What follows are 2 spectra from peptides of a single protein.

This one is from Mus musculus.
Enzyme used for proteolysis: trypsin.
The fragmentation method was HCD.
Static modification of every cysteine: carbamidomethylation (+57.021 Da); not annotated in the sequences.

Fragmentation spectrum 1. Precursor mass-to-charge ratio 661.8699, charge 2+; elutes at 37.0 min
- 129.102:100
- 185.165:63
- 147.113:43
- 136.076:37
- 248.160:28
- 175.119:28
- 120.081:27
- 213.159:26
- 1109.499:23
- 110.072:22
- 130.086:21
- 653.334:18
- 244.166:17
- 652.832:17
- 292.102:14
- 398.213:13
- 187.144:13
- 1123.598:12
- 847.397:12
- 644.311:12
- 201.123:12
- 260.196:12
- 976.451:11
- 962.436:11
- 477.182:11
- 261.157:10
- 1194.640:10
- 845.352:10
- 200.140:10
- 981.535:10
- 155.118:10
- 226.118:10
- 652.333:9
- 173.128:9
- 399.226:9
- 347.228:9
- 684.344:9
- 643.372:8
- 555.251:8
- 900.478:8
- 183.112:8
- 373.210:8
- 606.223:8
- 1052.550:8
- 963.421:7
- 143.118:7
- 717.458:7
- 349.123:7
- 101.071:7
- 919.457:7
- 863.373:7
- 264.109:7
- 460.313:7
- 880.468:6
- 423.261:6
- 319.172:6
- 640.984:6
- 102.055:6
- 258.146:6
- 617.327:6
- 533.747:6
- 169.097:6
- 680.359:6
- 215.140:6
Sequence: KAAATTVQEYLK
Probability: 99%
What each peak is: 101.071 -> imm. Q, 102.055 -> imm. E, 129.102 -> y1-H2O, 130.086 -> y1-NH3, 136.076 -> imm. Y, 147.113 -> y1, 183.112 -> b2-NH3, 200.140 -> b2, 260.196 -> y2, 373.210 -> int. ATTV, 423.261 -> y3, 643.372 -> b7, 680.359 -> y5, 880.468 -> y7, 900.478 -> b9, 981.535 -> y8, 1052.550 -> y9, 1123.598 -> y10, 1194.640 -> y11

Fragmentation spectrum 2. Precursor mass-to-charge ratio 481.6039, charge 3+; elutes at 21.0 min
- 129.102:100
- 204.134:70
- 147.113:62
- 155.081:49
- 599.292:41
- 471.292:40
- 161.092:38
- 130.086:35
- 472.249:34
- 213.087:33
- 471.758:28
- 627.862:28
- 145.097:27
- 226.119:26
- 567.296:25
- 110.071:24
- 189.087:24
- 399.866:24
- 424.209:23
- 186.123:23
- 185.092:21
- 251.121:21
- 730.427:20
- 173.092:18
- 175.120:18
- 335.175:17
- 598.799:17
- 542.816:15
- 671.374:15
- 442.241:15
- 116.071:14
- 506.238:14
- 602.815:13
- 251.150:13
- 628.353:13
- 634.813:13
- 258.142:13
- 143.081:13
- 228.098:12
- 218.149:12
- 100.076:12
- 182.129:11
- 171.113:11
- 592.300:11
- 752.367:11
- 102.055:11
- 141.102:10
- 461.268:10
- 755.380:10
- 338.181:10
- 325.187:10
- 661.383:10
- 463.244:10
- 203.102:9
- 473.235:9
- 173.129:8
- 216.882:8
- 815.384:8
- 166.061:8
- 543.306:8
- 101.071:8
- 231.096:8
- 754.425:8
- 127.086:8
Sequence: TSGLGKTHTVGSVAK
Probability: 99%
What each peak is: 110.071 -> imm. H, 129.102 -> y1-H2O, 130.086 -> y1-NH3, 147.113 -> y1, 161.092 -> a2, 189.087 -> b2, 218.149 -> y2, 228.098 -> b3-H2O, 258.142 -> int. SGL, 338.181 -> int. HTV, 442.241 -> b9²⁺, 461.268 -> y5, 542.816 -> y11²⁺, 543.306 -> y6-NH3, 627.862 -> y13²⁺, 661.383 -> y7, 671.374 -> y14²⁺

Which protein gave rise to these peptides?
Villin-1 (Vil1, Q62468).

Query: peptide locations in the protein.
TSGLGKTHTVGSVAK (355-369), KAAATTVQEYLK (672-683).

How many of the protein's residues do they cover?
The covered part amounts to 27 of 827 residues (3%).